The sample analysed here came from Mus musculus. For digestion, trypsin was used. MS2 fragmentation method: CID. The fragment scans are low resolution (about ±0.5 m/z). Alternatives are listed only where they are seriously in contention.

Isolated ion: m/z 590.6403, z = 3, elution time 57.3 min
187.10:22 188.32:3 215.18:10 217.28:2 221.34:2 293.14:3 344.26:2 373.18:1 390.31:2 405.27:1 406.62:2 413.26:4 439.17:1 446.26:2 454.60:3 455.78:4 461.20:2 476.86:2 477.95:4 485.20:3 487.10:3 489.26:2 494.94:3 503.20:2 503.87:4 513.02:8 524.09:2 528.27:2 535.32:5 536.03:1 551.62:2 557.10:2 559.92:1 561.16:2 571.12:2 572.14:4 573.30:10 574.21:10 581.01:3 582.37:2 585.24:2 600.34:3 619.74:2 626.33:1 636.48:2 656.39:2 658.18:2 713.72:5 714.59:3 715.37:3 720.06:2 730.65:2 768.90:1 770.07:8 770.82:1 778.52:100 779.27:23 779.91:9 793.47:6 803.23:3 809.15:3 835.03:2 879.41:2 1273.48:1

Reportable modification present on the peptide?
Yes, this peptide has a heavy SILAC label on K14.

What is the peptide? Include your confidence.
TIEDLELHYQDFIK(+6.02)
ID confidence: firm

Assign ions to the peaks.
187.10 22 a2
188.32 3 none
215.18 10 b2
217.28 2 none
221.34 2 none
293.14 3 none
344.26 2 none
373.18 1 none
390.31 2 none
405.27 1 none
406.62 2 none
413.26 4 y3
439.17 1 none
446.26 2 none
454.60 3 none
455.78 4 none
461.20 2 none
476.86 2 none
477.95 4 none
485.20 3 none
487.10 3 none
489.26 2 none
494.94 3 none
503.20 2 none
503.87 4 none
513.02 8 none
524.09 2 none
528.27 2 y4
535.32 5 y8²⁺
536.03 1 none
551.62 2 none
557.10 2 none
559.92 1 none
561.16 2 none
571.12 2 none
572.14 4 b5
573.30 10 none
574.21 10 none
581.01 3 none
582.37 2 none
585.24 2 none
600.34 3 none
619.74 2 none
626.33 1 none
636.48 2 none
656.39 2 none
658.18 2 none
713.72 5 none
714.59 3 none
715.37 3 none
720.06 2 none
730.65 2 none
768.90 1 none
770.07 8 none
770.82 1 none
778.52 100 y12²⁺
779.27 23 none
779.91 9 none
793.47 6 none
803.23 3 none
809.15 3 none
835.03 2 y13²⁺
879.41 2 none
1273.48 1 none

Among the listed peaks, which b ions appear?
b2 and b5.